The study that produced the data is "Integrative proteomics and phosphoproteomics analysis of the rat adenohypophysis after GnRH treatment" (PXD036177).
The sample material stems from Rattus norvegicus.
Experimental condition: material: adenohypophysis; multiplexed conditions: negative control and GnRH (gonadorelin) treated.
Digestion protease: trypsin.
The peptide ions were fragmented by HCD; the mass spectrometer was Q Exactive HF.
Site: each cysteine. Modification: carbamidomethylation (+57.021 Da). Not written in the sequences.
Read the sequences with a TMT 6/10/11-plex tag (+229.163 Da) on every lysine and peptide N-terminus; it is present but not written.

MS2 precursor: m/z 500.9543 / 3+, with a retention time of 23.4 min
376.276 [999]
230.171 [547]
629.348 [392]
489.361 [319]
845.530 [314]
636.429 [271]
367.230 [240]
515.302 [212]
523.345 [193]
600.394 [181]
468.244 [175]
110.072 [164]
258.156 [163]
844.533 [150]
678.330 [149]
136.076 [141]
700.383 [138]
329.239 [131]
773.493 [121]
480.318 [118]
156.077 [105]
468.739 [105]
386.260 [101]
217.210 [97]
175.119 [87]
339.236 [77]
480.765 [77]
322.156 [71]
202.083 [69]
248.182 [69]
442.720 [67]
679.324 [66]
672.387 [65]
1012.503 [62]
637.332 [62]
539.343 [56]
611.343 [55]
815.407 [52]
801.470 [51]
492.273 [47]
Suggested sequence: VGENADS(-h2o)QIK (highly likely, 85%) or VGENAD(-h2o)SQIK (less likely, 5%)
The doubt is over which residue is modified.
Formula: C59[13C]8H111N15[15N]2O21
Monoisotopic mass: 1499.8350 Da
Bonds covered: 8 of 9
Protein: Histone H1.0 (H1-0, P43278)
Protein's organism: Rattus norvegicus
Ions assigned (top candidate):
376.276 [999] [y1]
230.171 [547] [whole tag]
629.348 [392] [b4]
489.361 [319] [y2]
845.530 [314] [?]
636.429 [271] [?]
367.230 [240] [?]
515.302 [212] [b3]
523.345 [193] [?]
600.394 [181] [y3-NH3]
468.244 [175] [?]
110.072 [164] [?]
258.156 [163] [?]
844.533 [150] [?]
678.330 [149] [?]
136.076 [141] [?]
700.383 [138] [b5]
329.239 [131] [b1]
773.493 [121] [?]
480.318 [118] [?]
156.077 [105] [?]
468.739 [105] [?]
386.260 [101] [b2]
217.210 [97] [?]
175.119 [87] [?]
339.236 [77] [?]
480.765 [77] [?]
322.156 [71] [?]
202.083 [69] [?]
248.182 [69] [?]
442.720 [67] [?]
679.324 [66] [?]
672.387 [65] [a5]
1012.503 [62] [?]
637.332 [62] [?]
539.343 [56] [?]
611.343 [55] [?]
815.407 [52] [b6]
801.470 [51] [y5]
492.273 [47] [?]